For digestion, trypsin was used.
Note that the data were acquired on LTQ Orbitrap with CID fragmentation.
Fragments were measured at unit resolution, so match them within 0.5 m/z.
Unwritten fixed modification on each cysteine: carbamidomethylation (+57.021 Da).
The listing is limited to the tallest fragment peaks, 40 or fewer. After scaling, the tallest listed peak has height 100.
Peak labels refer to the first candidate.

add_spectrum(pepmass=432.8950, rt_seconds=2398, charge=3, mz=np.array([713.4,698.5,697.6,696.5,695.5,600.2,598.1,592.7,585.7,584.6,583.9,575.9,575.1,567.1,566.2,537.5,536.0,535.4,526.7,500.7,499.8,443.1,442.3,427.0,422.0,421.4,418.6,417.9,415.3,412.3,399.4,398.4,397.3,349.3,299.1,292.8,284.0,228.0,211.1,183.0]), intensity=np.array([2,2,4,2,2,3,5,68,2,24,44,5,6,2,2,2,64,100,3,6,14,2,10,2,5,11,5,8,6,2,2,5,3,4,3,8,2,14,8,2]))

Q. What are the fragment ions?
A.
| m/z | ion |
|---|---|
| 211.1 | b2-NH3 |
| 228.0 | b2 |
| 299.1 | b3 |
| 349.3 | y6++ |
| 397.3 | b4-NH3 |
| 398.4 | y4 |
| 442.3 | y8++ |
| 499.8 | y9++ |
| 535.4 | y10++ |
| 584.6 | y5 |
| 585.7 | y5 M+1 |
| 592.7 | y11++ |
| 697.6 | y6 |
| 698.5 | y6 M+1 |
| 713.4 | b7 |

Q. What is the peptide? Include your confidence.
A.
* LNADSVLWGGHK | 99%

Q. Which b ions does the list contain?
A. b2, b3 and b7.

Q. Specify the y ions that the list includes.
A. y4, y5, y6, y8, y9, y10 and y11.

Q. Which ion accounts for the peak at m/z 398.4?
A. m/z 398.4 represents y4, namely the last 4 residues (GGHK), charge 1+.